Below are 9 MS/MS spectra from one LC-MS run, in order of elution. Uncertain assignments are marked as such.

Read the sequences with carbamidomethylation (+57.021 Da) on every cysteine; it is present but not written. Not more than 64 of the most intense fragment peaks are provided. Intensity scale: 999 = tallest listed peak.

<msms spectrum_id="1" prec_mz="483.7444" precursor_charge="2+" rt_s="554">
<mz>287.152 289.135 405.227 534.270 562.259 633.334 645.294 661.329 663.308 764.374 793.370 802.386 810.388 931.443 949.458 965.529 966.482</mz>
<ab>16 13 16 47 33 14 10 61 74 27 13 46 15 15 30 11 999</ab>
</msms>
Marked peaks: 405.23 is y3 +VMR; 534.27 is y4 +E; 663.31 is y5 +E; 562.26 is b4; 661.33 is b5 +V; 289.14 is y2-NH3; 802.39 is y6-NH3; 287.15 is b2-NH3; 633.33 is a5; 966.48 is parent
Rank 1: FREEVMR [secure]
Theoretical neutral mass: 965.4753 Da | Share of listed intensity explained: 92% | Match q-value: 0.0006

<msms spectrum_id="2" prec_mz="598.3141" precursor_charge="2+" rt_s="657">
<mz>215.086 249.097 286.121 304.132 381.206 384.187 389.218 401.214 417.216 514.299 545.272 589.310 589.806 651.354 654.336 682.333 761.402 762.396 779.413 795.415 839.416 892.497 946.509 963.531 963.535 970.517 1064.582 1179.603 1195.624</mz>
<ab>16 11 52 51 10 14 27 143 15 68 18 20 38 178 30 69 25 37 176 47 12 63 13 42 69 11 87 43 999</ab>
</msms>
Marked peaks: 401.21 is y3 +PER; 514.30 is y4 +I; 651.35 is y5 +H; 779.41 is y6 +Q; 892.50 is y7 +I; 963.54 is y8 +A; 1064.58 is y9 +T; 304.13 is b3 +MTA; 417.22 is b4 +I; 545.27 is b5 +Q; 682.33 is b6 +H; 795.42 is b7 +I; 384.19 is y3-NH3; 761.40 is y6-H2O; 762.40 is y6-NH3; 381.21 is y6-H2O++; 946.51 is y8-NH3; 215.09 is b2-H2O; 286.12 is b3-H2O; 389.22 is a4; 654.34 is a6; 589.31 is parent-H2O++; 589.81 is parent-NH3++; 1195.62 is parent
Rank 1: MTAIQHIPER [secure]
Theoretical neutral mass: 1194.6179 Da | Share of listed intensity explained: 95% | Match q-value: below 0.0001

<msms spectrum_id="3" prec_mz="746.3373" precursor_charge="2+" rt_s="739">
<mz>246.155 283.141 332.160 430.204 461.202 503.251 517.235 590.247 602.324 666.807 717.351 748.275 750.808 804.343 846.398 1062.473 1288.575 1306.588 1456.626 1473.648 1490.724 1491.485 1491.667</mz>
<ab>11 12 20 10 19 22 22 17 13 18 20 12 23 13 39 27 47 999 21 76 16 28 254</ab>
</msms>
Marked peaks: 246.16 is y2 +AR; 503.25 is y4 +EQ; 602.32 is y5 +V; 717.35 is y6 +D; 846.40 is y7 +E; 1062.47 is y9 +SE; 1306.59 is y11 +PF; 283.14 is b3 +GQP; 430.20 is b4 +F; 517.24 is b5 +S; 1288.58 is y11-H2O; 1491.67 is parent; 332.16 is PFS internal; 461.20 is PFSE internal; 590.25 is PFSEE internal
Rank 1: GQPFSEEDVEQAR [secure]
Theoretical neutral mass: 1490.6638 Da | Share of listed intensity explained: 88% | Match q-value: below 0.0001

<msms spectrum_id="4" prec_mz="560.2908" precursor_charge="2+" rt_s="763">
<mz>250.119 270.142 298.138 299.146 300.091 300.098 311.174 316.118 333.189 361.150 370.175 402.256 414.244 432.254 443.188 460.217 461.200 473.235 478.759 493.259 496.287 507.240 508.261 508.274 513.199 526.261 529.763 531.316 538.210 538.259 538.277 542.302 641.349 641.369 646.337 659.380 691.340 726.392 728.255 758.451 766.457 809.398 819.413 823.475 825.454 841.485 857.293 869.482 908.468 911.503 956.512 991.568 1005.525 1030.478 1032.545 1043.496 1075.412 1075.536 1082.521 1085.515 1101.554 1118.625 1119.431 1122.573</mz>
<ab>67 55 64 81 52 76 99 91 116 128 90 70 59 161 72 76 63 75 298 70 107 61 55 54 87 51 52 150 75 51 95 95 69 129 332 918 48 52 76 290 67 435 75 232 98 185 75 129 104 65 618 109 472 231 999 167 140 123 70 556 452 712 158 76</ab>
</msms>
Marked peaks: 531.32 is y5; 646.34 is y6 +D; 809.40 is y7 +Y; 908.47 is y8 +V; 1005.53 is y9 +P; 311.17 is b3 +NPV
Rank 1: NPVYDEAALK [probable]
Theoretical neutral mass: 1118.5608 Da | Share of listed intensity explained: 14% | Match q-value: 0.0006

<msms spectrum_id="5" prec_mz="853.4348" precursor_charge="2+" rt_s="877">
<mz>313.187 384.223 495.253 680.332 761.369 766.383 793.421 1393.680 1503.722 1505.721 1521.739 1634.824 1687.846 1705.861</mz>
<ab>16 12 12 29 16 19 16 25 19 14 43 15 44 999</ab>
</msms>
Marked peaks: 495.25 is y4; 680.33 is y6 +GQ; 793.42 is y7 +L; 1393.68 is y13; 1521.74 is y14 +Q; 761.37 is y14++; 1634.82 is y15 +I; 313.19 is b3 +AIQ; 384.22 is b4 +A; 766.38 is b8; 1503.72 is y14-H2O; 1705.86 is parent
Rank 1: AIQAGTSHFLGQNFSK [secure]
Theoretical neutral mass: 1704.8584 Da | Share of listed intensity explained: 96% | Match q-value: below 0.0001

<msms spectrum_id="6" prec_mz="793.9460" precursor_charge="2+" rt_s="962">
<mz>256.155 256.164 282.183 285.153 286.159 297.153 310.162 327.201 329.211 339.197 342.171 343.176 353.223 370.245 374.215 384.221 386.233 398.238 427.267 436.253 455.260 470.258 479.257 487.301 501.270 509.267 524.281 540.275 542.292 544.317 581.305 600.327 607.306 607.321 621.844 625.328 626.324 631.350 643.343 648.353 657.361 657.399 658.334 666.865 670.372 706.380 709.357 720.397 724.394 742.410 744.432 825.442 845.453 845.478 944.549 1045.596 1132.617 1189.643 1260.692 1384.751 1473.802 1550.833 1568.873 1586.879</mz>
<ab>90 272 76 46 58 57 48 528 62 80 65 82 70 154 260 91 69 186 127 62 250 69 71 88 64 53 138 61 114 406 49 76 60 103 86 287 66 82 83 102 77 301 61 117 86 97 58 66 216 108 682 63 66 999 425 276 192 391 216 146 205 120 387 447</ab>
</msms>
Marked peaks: 374.22 is y3 +AQR; 487.30 is y4 +I; 544.32 is y5 +G; 657.40 is y6 +L; 744.43 is y7 +S; 845.48 is y8 +T; 944.55 is y9 +V; 1045.60 is y10 +T; 1132.62 is y11 +S; 1189.64 is y12 +G; 1260.69 is y13 +A; 1473.80 is y16 +AAA; 256.16 is b3 +LAA; 327.20 is b4 +A; 398.24 is b5 +A; 455.26 is b6 +G; 542.29 is b7 +S; 643.34 is b8 +T; 742.41 is b9 +V; 621.84 is y13-H2O++; 657.36 is y14-H2O++; 1384.75 is y15-H2O; 524.28 is b7-H2O; 625.33 is b8-H2O; 724.39 is b9-H2O; 825.44 is b10-H2O; 370.25 is a5; 427.27 is a6; 1586.88 is parent; 285.15 is AAAA internal
Rank 1: LAAAAGSTVTSLGIAQR [secure]
Theoretical neutral mass: 1585.8788 Da | Share of listed intensity explained: 73% | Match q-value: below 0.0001

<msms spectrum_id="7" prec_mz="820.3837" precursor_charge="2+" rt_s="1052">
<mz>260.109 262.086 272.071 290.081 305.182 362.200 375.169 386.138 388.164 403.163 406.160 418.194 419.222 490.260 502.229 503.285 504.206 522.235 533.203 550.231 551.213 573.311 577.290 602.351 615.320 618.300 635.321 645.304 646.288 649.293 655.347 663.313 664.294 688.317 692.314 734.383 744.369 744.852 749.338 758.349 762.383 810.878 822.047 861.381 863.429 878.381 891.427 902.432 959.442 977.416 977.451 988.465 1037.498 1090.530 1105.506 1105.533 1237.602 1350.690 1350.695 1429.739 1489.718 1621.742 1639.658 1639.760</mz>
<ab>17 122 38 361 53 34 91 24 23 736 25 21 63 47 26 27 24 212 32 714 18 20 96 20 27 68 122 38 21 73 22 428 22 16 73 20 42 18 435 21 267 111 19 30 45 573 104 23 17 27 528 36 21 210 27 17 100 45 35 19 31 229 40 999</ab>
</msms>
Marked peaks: 305.18 is y3 +SAK; 362.20 is y4 +G; 419.22 is y5 +G; 490.26 is y6 +A; 577.29 is y7 +S; 692.31 is y8 +D; 749.34 is y9 +G; 375.17 is y9++; 878.38 is y10 +E; 977.45 is y11 +V; 1090.53 is y12 +I; 1237.60 is y13 +F; 1350.69 is y14 +L; 290.08 is b2 +CE; 403.16 is b3 +L; 550.23 is b4 +F; 663.31 is b5 +I; 762.38 is b6 +V; 891.43 is b7 +E; 959.44 is y11-H2O; 272.07 is b2-H2O; 645.30 is b5-H2O; 744.37 is b6-H2O; 262.09 is a2; 522.24 is a4; 635.32 is a5; 734.38 is a6; 863.43 is a7; 1639.76 is parent; 503.29 is ELFI internal
Rank 1: CELFIVEGDSAGGSAK [secure]
Theoretical neutral mass: 1638.7559 Da | Share of listed intensity explained: 85% | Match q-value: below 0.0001

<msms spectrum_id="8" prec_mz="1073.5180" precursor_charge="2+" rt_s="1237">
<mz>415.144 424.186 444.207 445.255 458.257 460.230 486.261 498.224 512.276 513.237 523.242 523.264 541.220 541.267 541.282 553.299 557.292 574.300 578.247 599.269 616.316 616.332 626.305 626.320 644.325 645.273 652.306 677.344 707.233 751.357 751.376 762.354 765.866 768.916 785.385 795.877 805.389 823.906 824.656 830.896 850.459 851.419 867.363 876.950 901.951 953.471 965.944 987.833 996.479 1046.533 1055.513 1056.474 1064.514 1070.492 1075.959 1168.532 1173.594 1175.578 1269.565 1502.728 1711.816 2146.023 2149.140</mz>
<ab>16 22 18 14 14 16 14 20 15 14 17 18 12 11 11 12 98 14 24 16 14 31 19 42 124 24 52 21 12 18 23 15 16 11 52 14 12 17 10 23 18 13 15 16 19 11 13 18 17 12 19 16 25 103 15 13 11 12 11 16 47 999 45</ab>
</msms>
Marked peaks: 523.26 is y4; 652.31 is y5 +E; 751.38 is y6 +V; 1502.73 is y13; 830.90 is y15++ +AS; 486.26 is b5; 557.29 is b6 +A; 644.33 is b7 +S; 1070.49 is b11; 626.32 is b7-H2O; 616.33 is a7; 1064.51 is parent-H2O++; 2146.02 is parent; 415.14 is SPDD internal
Rank 1: VESGLASPDDVPEVVESNFR [probable]
Theoretical neutral mass: 2145.0226 Da | Share of listed intensity explained: 65% | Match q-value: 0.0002

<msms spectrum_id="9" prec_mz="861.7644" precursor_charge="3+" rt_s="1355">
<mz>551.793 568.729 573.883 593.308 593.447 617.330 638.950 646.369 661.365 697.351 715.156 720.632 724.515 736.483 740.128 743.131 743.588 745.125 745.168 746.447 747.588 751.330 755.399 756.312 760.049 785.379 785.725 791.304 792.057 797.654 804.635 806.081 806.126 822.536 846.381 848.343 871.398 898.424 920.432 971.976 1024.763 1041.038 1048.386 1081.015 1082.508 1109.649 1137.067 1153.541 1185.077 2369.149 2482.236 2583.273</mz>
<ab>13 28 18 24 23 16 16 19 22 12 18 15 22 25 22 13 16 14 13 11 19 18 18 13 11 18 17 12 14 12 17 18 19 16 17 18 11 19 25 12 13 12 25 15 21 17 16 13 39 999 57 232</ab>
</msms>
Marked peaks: 646.37 is y6; 971.98 is y17++; 2369.15 is y21; 1185.08 is y21++; 2482.24 is y22 +L; 1153.54 is b21-H2O++; 2583.27 is parent
Rank 1: TLPLSEDMTEEDLHNLVAVDTIK [uncertain]

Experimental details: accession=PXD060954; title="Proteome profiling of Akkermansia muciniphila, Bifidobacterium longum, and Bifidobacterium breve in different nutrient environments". Taxon: Akkermansia muciniphila ATCC BAA-835. The study asks how glycans shape growth and protein expression of Akkermansia muciniphila, Bifidobacterium breve and Bifidobacterium longum in monoculture and pairwise co-culture. Cultures were grown anaerobically for 24 h in BHI base medium alone or with glucose + N-acetylglucosamine, mucin or arabinoxylan, with three biological replicates each, and analysed by label-free proteomics. Sample conditions: strain: ATCC BAA-835; treatment: monoculture; medium: BHI base medium; material: cell pellet; time: 24 h. Digestion of the proteins employed trypsin. Data were collected on timsTOF Pro.